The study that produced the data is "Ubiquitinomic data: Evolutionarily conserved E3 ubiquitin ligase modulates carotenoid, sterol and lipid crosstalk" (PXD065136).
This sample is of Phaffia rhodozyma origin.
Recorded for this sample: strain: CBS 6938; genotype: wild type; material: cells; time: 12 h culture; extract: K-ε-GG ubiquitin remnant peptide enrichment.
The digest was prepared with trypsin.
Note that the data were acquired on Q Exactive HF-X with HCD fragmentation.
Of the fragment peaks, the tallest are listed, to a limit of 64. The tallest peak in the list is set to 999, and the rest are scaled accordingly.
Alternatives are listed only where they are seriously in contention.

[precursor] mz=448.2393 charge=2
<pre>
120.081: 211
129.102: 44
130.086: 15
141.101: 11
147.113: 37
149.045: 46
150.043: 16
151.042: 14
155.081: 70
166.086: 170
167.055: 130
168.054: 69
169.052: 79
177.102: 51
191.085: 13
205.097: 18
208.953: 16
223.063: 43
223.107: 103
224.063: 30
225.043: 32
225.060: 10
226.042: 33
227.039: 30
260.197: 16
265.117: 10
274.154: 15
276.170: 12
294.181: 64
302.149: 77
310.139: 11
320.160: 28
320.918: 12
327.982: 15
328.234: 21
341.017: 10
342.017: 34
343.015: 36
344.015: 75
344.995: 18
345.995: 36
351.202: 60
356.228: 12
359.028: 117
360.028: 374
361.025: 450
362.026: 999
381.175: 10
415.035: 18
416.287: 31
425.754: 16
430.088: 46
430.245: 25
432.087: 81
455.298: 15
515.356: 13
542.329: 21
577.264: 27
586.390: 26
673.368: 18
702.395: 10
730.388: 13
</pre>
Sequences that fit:
  K(gg)IVSMGF: likely, 65%
  something unlisted: unlikely, 35%
Observed mass: 894.464 Da
Marked peaks: y1 166.086, y2 223.107, b2 356.228, b3 455.298, b4 542.329, b5 673.368, b6 730.388, y2-H2O 205.097, a2 328.234, a6 702.395, F immonium 120.081